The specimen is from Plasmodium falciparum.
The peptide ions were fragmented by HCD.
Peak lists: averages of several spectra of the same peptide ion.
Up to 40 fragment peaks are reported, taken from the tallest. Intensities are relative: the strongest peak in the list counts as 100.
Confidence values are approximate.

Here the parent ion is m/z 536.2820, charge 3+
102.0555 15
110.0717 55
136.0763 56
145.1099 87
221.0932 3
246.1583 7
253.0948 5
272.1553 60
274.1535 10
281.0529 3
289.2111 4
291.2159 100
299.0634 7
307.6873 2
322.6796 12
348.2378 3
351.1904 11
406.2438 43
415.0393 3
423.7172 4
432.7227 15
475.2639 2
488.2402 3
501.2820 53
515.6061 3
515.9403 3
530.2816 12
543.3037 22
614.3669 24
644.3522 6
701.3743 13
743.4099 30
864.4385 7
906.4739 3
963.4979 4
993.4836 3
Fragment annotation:
291.22	y1+
145.11	intact tag
272.16	y3++
136.08	imm. Y
110.07	imm. H
501.28	b3+
406.24	y2+
743.41	b5+
614.37	b4+
543.30	y3+
432.72	y6++
102.06	imm. E
701.37	y5+
530.28	prec-H2O+++
322.68	y4++
351.19	y5++
274.15	b1+
864.44	y6+
246.16	a1+
644.35	y4+
253.09	int(HD)
423.72	y6-H2O++
963.50	b7+
993.48	y7+
906.47	b6+
488.24	y7-H2O++
221.09	int(YG)
Possible identities:
#1 [+144.1021]-ENLLEYGTHDK[+144.1021] (0.99)
Modified residues: an iTRAQ 4-plex tag on the N-terminus and an iTRAQ 4-plex tag on K11; Cleavages seen: 9 of 10; Order not fixed by the main ion series: N2-L3